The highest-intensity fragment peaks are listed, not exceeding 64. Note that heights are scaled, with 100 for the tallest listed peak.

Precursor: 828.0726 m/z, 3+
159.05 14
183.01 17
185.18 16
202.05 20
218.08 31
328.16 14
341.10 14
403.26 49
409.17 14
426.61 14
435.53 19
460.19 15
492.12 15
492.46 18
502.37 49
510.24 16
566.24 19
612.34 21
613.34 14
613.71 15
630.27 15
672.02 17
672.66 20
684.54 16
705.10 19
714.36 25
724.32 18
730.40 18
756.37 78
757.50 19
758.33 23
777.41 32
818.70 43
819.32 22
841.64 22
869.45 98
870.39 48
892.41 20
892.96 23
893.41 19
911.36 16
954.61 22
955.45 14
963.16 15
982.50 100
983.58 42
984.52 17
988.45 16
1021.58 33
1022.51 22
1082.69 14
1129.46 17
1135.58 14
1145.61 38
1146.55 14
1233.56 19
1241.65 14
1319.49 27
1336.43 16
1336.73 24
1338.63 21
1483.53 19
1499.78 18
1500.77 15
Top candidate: unknown

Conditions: The enzyme used for digestion was trypsin. Mass spectrometer used: Orbitrap Fusion. Fragment tolerance: 0.5 m/z.